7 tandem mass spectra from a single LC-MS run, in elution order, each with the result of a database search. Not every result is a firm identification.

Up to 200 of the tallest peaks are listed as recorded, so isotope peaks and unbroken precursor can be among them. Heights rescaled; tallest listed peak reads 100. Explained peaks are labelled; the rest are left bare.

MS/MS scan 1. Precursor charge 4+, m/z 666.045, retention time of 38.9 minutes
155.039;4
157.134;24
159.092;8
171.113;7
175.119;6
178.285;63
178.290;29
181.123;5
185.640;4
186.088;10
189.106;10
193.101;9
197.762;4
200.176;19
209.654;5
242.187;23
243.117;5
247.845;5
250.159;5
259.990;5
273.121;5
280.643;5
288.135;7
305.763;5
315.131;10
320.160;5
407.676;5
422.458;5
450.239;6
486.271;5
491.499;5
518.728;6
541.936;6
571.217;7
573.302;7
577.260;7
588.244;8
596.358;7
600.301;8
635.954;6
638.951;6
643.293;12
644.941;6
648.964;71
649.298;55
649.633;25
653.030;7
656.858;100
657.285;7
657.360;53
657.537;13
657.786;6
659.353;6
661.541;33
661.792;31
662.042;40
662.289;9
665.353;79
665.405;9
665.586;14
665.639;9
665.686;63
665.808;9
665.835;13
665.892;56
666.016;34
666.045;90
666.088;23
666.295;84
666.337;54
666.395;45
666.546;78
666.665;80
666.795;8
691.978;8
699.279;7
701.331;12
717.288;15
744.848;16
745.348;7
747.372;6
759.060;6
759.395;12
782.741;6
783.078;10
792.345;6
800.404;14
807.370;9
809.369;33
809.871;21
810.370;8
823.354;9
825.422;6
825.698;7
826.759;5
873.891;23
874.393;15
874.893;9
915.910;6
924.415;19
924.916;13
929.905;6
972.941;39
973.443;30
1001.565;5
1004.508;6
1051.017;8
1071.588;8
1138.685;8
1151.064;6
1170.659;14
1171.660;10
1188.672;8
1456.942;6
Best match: unknown

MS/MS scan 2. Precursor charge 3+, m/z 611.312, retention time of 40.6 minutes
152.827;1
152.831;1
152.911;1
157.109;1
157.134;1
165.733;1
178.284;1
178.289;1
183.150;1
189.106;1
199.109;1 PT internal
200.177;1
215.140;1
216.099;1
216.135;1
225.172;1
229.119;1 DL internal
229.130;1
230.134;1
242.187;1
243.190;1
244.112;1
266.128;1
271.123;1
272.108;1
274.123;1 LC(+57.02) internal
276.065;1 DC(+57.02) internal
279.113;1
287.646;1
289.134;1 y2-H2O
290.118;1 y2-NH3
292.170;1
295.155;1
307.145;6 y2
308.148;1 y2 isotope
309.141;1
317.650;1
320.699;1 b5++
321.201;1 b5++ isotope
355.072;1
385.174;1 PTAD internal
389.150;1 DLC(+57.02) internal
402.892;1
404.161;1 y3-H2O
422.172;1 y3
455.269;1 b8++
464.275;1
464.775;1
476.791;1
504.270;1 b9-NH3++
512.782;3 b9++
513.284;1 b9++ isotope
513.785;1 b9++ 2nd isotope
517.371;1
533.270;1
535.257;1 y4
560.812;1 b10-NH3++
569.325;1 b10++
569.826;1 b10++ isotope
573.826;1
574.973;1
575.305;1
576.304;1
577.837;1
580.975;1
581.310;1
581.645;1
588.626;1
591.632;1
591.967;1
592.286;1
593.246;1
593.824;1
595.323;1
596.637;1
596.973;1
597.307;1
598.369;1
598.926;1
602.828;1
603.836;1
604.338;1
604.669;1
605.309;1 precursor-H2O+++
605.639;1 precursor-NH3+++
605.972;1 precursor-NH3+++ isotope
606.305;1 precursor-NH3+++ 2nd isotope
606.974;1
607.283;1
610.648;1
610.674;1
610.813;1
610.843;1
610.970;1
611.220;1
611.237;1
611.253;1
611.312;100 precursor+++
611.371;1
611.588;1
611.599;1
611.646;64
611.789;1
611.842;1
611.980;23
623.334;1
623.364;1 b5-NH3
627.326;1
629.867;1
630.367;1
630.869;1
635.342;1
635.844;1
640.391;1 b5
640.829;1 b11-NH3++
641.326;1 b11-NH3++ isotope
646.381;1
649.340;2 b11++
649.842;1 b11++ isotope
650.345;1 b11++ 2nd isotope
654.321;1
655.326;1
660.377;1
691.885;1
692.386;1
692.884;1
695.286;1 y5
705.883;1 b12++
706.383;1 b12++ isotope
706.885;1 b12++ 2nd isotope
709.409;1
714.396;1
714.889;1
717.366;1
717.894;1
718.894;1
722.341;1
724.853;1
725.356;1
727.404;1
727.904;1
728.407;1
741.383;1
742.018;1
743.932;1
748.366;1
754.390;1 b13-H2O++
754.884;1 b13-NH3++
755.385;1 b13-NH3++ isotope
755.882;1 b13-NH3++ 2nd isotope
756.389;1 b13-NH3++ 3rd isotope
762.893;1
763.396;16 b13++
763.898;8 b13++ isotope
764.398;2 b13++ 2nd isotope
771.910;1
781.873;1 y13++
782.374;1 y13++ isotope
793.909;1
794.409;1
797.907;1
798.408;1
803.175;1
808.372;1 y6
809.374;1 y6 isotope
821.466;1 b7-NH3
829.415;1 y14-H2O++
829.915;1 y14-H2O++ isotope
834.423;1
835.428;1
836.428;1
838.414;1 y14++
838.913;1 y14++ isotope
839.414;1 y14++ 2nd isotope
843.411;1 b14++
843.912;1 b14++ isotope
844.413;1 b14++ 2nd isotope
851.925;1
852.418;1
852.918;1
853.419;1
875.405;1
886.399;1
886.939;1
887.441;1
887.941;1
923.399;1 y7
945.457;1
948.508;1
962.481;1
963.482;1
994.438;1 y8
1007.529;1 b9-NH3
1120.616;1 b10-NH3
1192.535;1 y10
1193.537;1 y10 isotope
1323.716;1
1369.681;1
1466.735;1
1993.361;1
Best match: RLE(+14.02)ARPTADLC(+57.02)IDC(+57.02)K
How sure: low, 55%
Also possible: RLEAR(+14.02)PTADLC(+57.02)IDC(+57.02)K, very low, 30%
Protein match: RNA polymerase-binding transcription factor DksA (dksA, P0ABS3)

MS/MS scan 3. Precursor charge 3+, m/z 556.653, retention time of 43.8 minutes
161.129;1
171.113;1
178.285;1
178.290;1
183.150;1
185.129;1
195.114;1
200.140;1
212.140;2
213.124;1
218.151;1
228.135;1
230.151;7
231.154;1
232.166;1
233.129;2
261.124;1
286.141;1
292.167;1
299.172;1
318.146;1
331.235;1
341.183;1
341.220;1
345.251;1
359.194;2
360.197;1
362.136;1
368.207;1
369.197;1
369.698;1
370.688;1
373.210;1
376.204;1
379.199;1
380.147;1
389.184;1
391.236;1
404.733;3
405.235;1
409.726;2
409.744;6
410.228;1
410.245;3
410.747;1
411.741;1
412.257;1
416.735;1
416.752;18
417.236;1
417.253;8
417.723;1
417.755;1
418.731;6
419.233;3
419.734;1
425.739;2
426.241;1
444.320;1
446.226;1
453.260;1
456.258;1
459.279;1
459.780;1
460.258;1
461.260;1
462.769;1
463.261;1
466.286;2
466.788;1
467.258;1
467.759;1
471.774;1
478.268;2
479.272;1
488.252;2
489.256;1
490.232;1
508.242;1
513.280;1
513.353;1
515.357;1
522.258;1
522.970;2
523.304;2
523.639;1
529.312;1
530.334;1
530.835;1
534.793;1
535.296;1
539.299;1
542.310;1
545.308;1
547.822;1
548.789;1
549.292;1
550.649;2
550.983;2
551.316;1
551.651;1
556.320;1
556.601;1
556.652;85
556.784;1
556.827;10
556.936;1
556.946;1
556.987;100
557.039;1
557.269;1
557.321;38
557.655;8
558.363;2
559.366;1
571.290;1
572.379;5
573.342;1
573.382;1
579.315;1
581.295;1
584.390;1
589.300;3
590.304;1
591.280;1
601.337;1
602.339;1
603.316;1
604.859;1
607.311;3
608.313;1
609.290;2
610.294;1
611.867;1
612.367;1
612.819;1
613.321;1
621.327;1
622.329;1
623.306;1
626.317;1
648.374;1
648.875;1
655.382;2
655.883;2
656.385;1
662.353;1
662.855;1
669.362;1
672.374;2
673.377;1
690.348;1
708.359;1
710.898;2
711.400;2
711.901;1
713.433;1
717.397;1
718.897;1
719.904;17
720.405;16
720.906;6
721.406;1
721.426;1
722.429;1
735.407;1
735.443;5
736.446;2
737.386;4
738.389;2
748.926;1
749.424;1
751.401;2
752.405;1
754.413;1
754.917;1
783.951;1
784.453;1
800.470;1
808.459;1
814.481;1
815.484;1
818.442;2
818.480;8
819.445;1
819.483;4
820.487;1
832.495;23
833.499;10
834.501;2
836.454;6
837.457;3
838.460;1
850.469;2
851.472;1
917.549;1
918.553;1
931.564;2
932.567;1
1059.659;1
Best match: no confident match

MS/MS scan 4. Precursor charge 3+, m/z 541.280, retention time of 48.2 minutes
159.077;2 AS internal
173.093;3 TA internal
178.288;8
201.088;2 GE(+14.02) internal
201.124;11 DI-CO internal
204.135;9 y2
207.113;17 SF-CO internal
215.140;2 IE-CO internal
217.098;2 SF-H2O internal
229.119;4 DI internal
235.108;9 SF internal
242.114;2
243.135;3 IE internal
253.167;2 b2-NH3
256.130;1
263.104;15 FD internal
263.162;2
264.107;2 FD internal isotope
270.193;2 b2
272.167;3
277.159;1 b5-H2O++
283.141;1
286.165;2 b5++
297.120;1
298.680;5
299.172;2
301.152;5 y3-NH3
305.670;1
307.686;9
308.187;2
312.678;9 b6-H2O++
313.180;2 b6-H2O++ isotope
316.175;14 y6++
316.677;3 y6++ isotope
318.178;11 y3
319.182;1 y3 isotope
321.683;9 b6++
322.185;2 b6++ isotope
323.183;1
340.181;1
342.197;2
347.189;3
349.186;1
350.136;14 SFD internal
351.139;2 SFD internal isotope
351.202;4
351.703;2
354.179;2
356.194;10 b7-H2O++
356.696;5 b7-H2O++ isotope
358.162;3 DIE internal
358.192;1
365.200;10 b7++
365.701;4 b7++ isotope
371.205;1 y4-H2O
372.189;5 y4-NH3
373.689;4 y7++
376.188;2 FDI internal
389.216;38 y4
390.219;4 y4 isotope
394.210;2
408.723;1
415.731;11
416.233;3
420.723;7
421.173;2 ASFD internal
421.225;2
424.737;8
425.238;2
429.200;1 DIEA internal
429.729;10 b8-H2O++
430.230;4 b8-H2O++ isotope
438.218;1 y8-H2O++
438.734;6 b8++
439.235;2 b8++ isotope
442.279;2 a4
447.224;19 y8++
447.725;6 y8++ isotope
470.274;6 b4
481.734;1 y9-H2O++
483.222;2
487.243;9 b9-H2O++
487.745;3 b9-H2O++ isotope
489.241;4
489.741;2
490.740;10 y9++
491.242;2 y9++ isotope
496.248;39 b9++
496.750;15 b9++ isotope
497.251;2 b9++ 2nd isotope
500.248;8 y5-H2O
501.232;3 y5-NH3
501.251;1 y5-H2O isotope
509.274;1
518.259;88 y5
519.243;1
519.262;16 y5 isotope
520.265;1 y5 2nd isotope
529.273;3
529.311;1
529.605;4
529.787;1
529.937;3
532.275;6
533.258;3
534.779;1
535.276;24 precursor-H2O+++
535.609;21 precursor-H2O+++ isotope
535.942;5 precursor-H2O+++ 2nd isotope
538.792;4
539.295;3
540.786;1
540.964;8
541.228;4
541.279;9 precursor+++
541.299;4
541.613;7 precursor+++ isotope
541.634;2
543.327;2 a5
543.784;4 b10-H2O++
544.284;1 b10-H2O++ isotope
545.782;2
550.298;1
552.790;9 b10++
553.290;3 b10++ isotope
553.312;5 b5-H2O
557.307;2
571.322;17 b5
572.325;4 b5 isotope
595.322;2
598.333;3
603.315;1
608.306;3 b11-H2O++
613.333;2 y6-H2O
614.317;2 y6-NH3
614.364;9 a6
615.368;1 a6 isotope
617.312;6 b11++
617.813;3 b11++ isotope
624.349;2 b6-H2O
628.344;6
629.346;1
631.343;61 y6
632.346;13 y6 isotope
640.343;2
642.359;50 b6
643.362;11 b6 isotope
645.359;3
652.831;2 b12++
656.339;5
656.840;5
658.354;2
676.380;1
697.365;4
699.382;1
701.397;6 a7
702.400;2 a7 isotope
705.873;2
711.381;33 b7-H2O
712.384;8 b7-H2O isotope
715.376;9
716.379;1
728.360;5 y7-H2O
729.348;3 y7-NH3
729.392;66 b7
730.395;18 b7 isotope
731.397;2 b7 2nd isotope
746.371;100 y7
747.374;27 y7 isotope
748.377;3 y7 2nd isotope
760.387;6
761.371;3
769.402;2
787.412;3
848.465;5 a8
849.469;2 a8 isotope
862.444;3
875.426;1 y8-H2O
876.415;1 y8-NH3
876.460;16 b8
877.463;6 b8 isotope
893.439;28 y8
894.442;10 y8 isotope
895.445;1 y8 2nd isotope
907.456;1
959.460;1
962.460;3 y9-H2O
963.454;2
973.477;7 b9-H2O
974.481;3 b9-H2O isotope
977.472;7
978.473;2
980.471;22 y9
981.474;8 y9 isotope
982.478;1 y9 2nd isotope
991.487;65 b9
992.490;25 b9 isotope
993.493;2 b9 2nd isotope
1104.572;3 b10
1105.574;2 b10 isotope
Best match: LRGE(+14.02)TASFDIEANGK
How sure: fairly high, 85%
Bonds covered: 11 of 14
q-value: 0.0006
Protein match: DNA-directed RNA polymerase subunit beta (rpoB, P0A8V4)

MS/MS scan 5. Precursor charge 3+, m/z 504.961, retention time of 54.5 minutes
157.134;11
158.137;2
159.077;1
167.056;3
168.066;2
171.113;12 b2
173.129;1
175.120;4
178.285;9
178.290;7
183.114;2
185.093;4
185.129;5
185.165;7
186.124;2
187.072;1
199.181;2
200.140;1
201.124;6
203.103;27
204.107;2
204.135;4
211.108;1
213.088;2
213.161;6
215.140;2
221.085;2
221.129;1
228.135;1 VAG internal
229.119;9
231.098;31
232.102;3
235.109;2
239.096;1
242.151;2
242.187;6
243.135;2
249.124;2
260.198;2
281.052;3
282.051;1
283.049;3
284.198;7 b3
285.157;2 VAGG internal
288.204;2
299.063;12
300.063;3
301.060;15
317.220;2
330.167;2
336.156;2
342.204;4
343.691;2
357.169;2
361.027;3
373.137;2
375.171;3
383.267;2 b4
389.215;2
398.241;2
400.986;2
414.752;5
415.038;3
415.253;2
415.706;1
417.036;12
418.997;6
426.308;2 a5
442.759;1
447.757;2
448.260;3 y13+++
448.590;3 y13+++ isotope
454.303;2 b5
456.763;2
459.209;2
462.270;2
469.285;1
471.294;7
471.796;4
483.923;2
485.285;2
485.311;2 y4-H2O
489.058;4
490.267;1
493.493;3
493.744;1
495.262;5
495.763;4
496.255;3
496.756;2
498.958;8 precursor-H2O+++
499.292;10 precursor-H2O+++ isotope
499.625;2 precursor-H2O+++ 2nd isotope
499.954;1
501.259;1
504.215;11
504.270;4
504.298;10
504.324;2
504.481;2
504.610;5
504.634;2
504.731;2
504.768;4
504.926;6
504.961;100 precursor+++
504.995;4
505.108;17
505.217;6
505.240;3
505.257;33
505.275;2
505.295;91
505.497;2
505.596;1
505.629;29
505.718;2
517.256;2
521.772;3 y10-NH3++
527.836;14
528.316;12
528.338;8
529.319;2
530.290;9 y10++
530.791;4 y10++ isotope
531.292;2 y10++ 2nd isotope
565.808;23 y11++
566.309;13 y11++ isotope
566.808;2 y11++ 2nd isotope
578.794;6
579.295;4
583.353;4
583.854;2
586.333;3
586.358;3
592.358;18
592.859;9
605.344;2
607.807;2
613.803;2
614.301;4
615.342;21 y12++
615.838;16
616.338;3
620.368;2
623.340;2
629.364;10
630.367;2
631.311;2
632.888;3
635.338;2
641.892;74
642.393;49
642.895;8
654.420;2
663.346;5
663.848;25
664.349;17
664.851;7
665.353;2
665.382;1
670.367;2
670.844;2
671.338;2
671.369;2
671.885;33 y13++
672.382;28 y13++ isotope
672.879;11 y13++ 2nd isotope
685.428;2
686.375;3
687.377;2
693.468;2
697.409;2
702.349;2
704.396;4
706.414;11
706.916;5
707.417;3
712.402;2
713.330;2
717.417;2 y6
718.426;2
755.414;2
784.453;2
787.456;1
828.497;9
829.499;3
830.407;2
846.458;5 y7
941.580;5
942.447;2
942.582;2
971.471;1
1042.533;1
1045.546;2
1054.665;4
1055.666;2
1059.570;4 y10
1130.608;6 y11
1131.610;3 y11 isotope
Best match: AVLVAGGVEAE(+14.02)KLDK
How sure: very low, 30%
Also possible: AVLVAGGVE(+14.02)AEKLDK, very low, 5%

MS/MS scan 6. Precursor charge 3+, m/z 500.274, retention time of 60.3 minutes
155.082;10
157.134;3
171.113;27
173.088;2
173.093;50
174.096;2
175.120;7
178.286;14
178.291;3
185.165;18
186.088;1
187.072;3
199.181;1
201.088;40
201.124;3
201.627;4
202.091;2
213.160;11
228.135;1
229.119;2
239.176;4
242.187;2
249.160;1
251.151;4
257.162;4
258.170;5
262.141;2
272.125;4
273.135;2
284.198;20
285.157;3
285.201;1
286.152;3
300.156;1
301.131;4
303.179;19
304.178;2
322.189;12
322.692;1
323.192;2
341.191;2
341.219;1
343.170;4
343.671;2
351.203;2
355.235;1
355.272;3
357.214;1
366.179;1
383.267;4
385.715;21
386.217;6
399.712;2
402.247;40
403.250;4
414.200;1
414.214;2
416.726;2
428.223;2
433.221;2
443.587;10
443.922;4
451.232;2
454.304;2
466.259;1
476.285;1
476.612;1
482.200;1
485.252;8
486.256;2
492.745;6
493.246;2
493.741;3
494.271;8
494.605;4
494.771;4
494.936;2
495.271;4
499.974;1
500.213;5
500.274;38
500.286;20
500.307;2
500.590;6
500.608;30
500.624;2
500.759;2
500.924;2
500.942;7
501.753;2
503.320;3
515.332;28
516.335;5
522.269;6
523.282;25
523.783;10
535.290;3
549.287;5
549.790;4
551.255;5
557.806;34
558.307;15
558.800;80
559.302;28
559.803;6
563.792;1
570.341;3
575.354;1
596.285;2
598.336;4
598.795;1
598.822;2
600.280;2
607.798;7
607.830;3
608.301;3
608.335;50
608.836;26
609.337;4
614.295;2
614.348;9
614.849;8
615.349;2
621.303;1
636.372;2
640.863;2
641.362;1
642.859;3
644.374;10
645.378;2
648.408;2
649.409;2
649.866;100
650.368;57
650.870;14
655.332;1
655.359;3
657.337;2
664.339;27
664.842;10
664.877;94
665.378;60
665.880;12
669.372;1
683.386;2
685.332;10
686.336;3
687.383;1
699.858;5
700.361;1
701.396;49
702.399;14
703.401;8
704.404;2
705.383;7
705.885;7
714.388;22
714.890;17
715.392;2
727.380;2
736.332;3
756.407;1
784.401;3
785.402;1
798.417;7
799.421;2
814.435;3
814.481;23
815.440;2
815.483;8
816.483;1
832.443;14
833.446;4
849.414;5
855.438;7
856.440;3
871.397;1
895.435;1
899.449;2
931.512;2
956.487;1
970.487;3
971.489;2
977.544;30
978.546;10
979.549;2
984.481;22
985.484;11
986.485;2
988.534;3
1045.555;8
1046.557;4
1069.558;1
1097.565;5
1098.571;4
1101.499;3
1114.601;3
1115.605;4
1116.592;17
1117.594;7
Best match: none found

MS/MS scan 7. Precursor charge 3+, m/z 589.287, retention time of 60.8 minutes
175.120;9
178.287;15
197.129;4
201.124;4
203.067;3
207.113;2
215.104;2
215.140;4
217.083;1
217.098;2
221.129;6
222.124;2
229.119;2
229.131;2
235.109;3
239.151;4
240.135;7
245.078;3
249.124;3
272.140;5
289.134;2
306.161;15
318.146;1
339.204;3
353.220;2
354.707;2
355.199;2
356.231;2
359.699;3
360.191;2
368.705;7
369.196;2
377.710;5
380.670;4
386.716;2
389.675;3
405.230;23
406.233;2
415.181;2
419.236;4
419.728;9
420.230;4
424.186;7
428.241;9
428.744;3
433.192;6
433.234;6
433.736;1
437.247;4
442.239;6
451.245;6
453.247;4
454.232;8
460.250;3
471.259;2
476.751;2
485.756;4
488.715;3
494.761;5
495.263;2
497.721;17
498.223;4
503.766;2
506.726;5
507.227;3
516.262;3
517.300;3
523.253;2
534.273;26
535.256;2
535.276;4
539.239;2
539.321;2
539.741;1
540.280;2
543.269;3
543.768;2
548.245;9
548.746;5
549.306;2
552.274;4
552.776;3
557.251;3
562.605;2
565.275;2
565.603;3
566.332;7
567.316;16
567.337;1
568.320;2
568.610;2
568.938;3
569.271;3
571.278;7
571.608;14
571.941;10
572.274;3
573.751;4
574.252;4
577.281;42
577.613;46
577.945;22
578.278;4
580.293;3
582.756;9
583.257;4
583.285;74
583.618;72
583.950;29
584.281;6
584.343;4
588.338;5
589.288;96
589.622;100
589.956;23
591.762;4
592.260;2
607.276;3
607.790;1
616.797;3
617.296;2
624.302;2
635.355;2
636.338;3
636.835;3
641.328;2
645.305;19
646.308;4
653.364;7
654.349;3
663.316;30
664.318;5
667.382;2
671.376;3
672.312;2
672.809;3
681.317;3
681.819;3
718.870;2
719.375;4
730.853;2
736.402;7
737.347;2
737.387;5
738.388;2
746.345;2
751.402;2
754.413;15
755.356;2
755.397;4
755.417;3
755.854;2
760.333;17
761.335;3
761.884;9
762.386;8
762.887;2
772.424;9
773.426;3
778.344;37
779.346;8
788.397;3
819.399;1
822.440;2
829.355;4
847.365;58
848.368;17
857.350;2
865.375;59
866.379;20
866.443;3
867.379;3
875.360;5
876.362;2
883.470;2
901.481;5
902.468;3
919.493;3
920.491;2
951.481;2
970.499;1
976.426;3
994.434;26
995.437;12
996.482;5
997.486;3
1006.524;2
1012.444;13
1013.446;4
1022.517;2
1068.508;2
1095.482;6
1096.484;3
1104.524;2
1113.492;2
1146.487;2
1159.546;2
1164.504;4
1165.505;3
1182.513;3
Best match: none found

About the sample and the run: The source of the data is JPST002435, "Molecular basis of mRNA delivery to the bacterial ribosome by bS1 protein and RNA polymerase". The sample derives from Escherichia coli. Experimental condition: fraction: peptide SEC fraction 10. Protease for the digest: trypsin. Measured on Orbitrap Fusion Lumos (HCD).